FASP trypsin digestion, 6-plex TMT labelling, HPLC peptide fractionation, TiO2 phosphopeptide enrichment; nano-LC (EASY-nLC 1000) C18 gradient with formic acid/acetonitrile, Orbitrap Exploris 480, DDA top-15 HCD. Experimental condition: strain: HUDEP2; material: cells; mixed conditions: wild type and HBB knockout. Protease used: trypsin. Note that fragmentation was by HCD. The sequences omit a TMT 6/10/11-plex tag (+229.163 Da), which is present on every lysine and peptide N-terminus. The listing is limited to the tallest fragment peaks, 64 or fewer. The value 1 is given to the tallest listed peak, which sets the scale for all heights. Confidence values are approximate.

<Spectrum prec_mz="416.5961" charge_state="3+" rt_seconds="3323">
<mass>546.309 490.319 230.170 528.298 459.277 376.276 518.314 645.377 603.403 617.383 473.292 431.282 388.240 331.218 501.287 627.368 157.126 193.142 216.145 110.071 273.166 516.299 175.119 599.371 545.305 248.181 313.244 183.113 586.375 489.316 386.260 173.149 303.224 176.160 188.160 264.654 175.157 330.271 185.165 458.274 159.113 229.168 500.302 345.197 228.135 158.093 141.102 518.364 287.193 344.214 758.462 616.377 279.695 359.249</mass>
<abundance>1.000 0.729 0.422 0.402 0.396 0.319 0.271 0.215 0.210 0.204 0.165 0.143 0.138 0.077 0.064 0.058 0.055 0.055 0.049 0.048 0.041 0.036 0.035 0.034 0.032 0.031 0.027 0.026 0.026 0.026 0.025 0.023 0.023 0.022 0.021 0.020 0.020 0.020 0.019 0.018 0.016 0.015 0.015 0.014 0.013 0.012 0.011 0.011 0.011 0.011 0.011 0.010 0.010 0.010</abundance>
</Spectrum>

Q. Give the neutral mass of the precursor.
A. Taking the proton mass 1.00728 off the m/z and then multiplying by 3 gives 1246.766 Da.

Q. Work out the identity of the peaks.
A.
int LN	228.135
whole tag	230.170
a1	303.224
b1	331.218
y1-NH3	359.249
y1	376.276
b2	388.240
a3	431.282
b3	459.277
y2-NH3	473.292
y2	490.319
a4	518.314
b4-H2O	528.298
b4	546.309
y3-NH3	586.375
y3	603.403
a5	617.383
b5-H2O	627.368
b5	645.377
b6	758.462

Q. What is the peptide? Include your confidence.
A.
1. TGASVLNK | 99%

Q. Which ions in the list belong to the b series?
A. b1, b2, b3, b4, b5 and b6.

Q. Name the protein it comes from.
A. ATP-dependent RNA helicase DDX1 (DDX1, Q92499), residues 83 to 90.